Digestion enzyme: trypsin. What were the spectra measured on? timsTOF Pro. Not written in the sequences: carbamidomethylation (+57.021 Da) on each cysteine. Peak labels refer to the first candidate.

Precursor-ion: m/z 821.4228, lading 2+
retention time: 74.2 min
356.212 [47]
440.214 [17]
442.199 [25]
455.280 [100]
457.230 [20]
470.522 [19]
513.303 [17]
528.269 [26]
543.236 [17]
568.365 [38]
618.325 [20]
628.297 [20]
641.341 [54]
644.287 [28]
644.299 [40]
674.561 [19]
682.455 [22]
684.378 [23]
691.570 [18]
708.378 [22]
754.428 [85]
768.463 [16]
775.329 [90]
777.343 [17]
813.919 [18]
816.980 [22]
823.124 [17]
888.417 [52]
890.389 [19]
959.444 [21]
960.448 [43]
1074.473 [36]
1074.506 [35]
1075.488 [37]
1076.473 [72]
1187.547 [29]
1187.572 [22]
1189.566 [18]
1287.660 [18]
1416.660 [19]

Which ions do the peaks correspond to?
442.20 (y4), 543.24 (y5 +T), 644.30 (y6 +T), 775.33 (y7 +M), 888.42 (y8 +I), 959.44 (y9 +A), 1074.47 (y10 +D), 1187.57 (y11 +I), 356.21 (b3 +IIE), 455.28 (b4 +V), 568.37 (b5 +I), 754.43 (b7 +DA)

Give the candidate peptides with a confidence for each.
IIEVIDAIMTTAQSH
Confidence: 99%

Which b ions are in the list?
b3, b4, b5 and b7.

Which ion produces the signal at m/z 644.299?
The peak at m/z 644.299 comes from y6, that is, the last 6 residues (TTAQSH), charge 1+.